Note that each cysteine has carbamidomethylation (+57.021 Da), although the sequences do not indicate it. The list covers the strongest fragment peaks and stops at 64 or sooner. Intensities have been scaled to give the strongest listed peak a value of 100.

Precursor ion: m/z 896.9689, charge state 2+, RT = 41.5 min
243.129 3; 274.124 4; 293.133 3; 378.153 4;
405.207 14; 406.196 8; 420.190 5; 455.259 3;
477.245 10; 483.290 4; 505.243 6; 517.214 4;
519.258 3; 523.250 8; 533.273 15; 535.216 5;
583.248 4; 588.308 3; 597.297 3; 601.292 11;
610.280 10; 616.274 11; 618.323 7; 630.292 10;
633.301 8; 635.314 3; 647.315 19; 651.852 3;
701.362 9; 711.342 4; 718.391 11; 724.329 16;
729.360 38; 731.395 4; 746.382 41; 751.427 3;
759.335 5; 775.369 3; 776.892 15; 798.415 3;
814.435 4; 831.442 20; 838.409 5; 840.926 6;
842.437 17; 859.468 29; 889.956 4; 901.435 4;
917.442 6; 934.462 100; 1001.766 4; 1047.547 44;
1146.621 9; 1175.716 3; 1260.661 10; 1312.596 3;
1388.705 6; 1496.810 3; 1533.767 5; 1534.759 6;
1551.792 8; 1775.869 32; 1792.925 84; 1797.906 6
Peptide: IQYQNVLPINSDFNK
Estimated probability: 0.99
Mass error: +4.3 ppm | Explained intensity: 68% | Cleavages seen: 9 of 14 | Observed mass: 1791.923 Da
Peaks accounted for: 405.207 [b3], 420.190 [internal QYQ], 455.259 [internal QNVL], 505.243 [y4-H2O], 523.250 [y4], 533.273 [b4], 610.280 [y5], 630.292 [b5-NH3], 647.315 [b5], 718.391 [a6], 724.329 [y6], 729.360 [b6-NH3], 746.382 [b6], 842.437 [b7-NH3], 859.468 [b7], 917.442 [y8-NH3], 934.462 [y8], 1047.547 [y9], 1146.621 [y10], 1260.661 [y11], 1388.705 [y12], 1533.767 [y13-H2O], 1534.759 [y13-NH3], 1551.792 [y13], 1792.925 [precursor]

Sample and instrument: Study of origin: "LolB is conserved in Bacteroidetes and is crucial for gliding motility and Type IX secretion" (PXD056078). The material is from Flavobacterium johnsoniae. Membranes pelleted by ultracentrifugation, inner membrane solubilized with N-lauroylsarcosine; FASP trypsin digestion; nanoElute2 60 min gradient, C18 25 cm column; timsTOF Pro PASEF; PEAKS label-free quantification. Proteins were cut into peptides with trypsin. Acquisition instrument: timsTOF Pro.